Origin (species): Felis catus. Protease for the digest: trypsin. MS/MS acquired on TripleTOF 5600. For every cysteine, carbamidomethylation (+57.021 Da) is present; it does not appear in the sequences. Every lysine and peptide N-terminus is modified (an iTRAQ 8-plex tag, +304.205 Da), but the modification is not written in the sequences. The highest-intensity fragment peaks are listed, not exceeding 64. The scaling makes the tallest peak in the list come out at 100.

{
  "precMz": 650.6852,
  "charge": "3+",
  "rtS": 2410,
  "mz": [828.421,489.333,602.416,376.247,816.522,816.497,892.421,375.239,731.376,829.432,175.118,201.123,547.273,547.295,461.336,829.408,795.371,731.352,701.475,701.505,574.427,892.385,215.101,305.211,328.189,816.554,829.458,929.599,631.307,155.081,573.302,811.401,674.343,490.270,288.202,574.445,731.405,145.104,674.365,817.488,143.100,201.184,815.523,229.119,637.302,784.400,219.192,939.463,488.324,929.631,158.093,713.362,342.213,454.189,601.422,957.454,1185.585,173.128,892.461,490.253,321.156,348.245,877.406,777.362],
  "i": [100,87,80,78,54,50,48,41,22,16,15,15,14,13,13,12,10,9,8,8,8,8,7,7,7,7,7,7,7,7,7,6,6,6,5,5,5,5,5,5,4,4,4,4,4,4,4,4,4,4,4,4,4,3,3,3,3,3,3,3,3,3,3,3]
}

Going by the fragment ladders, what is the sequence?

Taking the precursor at m/z 650.6852 with its charge of 3+, we get a neutral mass of 1949.034 Da.

With water plus a proton (19.018) as the starting point, the y ladder from the C-terminus reads:
y1 175.118: +156.100 = R
y2 288.202: +113.084 = L/I
y3 375.239: +87.037 = S
y4 490.270: +115.031 = D
y5 637.302: +147.032 = M(+15.99)
y7 795.371: +158.069 = a gap that could be A + S, or G + T
y8 892.421: +97.050 = P
Taking the last y ion from MH+ leaves 1057.62 = a gap that this step does not resolve

The b ladder begins at 1.007 (a proton) and is read from the N-terminus:
b1 376.247: +375.240 = A with the terminal +304.21
b2 489.333: +113.086 = L/I
b3 602.416: +113.083 = L/I
b4 701.475: +99.059 = V
b5 816.522: +115.047 = D
b6 929.599: +113.077 = L/I

Between the cleavages of b 929.599 and y 892.421, by the precursor mass: 129.03 = E

Partial sequence: ALLVDLEP{158.069}M[Oxidation]DSLR. Each L may be isoleucine.

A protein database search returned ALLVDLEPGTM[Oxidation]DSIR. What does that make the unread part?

158.069: GT, 158.069 by calculation
Its calculated mass is 1949.045 Da, and the precursor gives 1949.034.

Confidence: near certain, 99%
Annotated peaks: int. PG at 155.081; y1-NH3 at 158.093; int. SI-CO at 173.128; y1 at 175.118; int. SI at 201.123; int. VD at 215.101; int. DL at 229.119; y2 at 288.202; cleaved tag at 305.211; int. LVD at 328.189; y3 at 375.239; b1 at 376.247; a2 at 461.336; b2 at 489.333; y4 at 490.270; y5-CH4SO at 573.302; a3 at 574.427; b3 at 602.416; y5 at 637.302; y6-CH4SO at 674.343; b4 at 701.475; y13(2+) at 731.376; y7-H2O at 777.362; y7 at 795.371; b5 at 816.522; y8-CH4SO at 828.421; y8 at 892.421; b6 at 929.599; y11-CH4SO at 1185.585